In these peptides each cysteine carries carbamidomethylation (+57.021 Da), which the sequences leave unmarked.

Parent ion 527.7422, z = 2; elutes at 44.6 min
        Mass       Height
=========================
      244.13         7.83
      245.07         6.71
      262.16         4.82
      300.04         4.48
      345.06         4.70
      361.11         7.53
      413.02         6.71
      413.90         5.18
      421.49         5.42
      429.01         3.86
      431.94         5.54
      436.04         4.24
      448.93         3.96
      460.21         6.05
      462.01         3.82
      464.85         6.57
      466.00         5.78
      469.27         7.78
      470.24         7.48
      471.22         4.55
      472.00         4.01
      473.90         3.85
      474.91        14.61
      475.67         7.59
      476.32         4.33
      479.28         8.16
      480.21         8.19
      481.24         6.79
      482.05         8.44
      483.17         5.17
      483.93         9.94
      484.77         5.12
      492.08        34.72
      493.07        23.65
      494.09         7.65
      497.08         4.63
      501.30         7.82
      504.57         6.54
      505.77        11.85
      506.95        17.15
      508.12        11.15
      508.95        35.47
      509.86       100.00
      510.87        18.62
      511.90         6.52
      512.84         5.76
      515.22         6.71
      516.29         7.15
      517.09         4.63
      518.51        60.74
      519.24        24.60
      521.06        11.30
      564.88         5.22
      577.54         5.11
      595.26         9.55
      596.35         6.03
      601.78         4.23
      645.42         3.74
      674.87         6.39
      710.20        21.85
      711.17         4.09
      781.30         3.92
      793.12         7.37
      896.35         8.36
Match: GTDADSFVSR [very strong, 99%]
Molecular formula: C43H67N13O18
Calculated mass: 1053.4727 Da
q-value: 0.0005
Precursor neutral mass: 1053.470 Da
Residues the ladder does not order: G1-T2, S6-F7, S9-R10
Annotated peaks:
| m/z | ion |
|---|---|
| 244.13 | y2-H2O |
| 262.16 | y2 |
| 345.06 | b4 |
| 361.11 | y3 |
| 460.21 | b5 |
| 518.51 | p-H2O++ |
| 595.26 | y5 |
| 710.20 | y6 |
| 711.17 | y6 M+1 |
| 781.30 | y7 |
| 896.35 | y8 |

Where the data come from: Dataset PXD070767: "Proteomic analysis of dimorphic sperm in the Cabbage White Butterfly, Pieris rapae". Sample origin: Pieris rapae rapae. Conditions of this sample: health: wild-caught adult male. The enzyme used for digestion was trypsin. Setup: Orbitrap Fusion Lumos, CID. Fragments were measured at unit resolution, so match them within 0.5 m/z.